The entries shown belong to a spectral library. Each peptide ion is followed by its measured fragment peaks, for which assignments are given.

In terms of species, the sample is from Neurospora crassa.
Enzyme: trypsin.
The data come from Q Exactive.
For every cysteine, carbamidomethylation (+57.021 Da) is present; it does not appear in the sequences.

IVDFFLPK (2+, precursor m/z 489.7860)
101.072	54	?
101.108	20	K immonium
103.055	13	?
104.054	20	?
110.072	121	?
115.087	20	?
116.071	40	?
120.081	697	F immonium
127.087	13	?
128.107	16	?
129.103	269	y1-H2O
129.112	18	?
130.066	15	?
130.087	92	y1-NH3
131.082	14	?
131.118	12	?
136.076	76	?
141.066	16	?
141.102	16	?
143.082	13	?
143.119	13	?
147.113	238	y1
157.133	18	?
159.078	23	?
159.092	43	?
169.098	17	?
169.133	17	?
173.129	410	?
175.087	16	?
175.119	155	?
183.150	56	?
184.074	106	?
185.093	13	?
185.165	850	a2
187.107	13	?
197.128	17	?
199.181	24	?
201.124	76	?
209.129	15	?
211.145	47	?
212.104	42	?
213.160	143	b2
214.119	14	?
215.103	24	?
215.139	20	?
217.137	63	?
226.156	185	y2-H2O
229.130	24	?
230.114	25	?
233.165	79	?
235.108	332	?
244.166	999	y2
245.132	27	?
246.155	12	?
261.161	95	?
263.103	704	?
267.150	47	?
274.118	14	?
276.135	47	?
278.154	43	?
283.142	13	?
288.203	14	?
295.145	60	?
312.159	13	?
328.189	70	b3
344.186	19	?
357.249	103	y3
360.163	48	?
362.172	169	internal VDF
365.150	90	?
376.187	16	?
377.196	18	?
389.219	88	?
391.239	19	?
408.228	12	internal FFL
409.732	14	?
410.172	370	internal DFF
430.234	15	?
447.260	13	a4
475.257	13	b4
481.247	48	?
504.320	19	y4
504.682	12	?
509.240	42	internal VDFF
523.258	27	internal DFFL
603.364	18	?
616.319	51	?
634.330	25	?
651.385	57	y5
666.366	45	?
677.375	73	?
700.418	96	?
705.369	102	?
706.362	17	?
753.418	14	?
766.413	145	y6
779.448	20	?
818.447	25	?
842.500	22	?
865.481	67	y7
Estimated confidence: 0.99

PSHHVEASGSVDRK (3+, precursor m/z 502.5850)
102.056	107	E immonium
110.072	999	H immonium
112.051	36	?
112.088	73	R-NH3 immonium
115.087	44	?
129.103	269	y1-H2O
130.087	44	y1-NH3
136.063	109	?
138.067	42	?
145.061	76	internal SG
147.114	34	y1
152.057	41	?
157.098	134	a2
159.113	105	?
175.119	412	?
185.093	91	b2
201.124	84	internal VE-CO
209.141	184	internal HV-CO
216.113	43	?
225.098	200	internal SH
229.119	94	internal VE
230.108	168	b4^2
235.121	31	?
237.136	233	internal HV
242.126	42	?
247.131	45	internal HH-CO
258.101	78	?
259.159	33	y4^2
265.646	270	?
275.125	154	internal HH
279.644	202	b5^2
286.187	88	y2-NH3
290.147	85	?
299.063	80	?
300.155	38	internal VEA
302.676	80	y5^2
303.215	393	y2
304.142	155	b3-H2O
322.150	144	b3
330.166	139	?
331.185	130	y6^2
335.662	40	?
344.167	362	b6^2
348.168	50	?
356.184	42	?
357.181	37	?
362.157	135	internal SHH
366.184	132	y7-NH3^2
372.144	38	?
374.702	97	y7^2
379.684	165	b7^2
389.214	82	?
390.153	47	?
409.233	35	?
410.220	40	y8^2
414.841	539	?
418.241	307	y3
423.198	35	b8^2
431.211	174	?
432.851	389	?
437.216	31	internal HVEA
443.803	31	?
451.589	76	?
451.711	46	b9^2
459.211	467	b4
461.225	42	internal SHHV
476.251	142	?
488.604	38	?
494.237	36	?
497.955	37	?
517.313	216	y4
521.796	35	?
528.753	36	?
533.268	197	?
549.842	33	?
558.276	113	b5
590.273	45	?
592.807	135	y11^2
602.284	39	?
604.343	258	y5
620.302	201	?
622.306	45	?
661.369	543	y6
675.389	42	?
682.885	34	?
687.324	128	b6
691.336	123	?
704.853	44	y13^2
730.383	87	y7-H2O
748.396	445	y7
759.370	37	?
801.420	84	y8-H2O
819.434	367	y8
820.408	145	?
919.437	45	?
930.454	86	?
948.477	396	y9
1047.554	156	y10
1048.534	67	?
1184.581	40	?
Estimated confidence: 0.99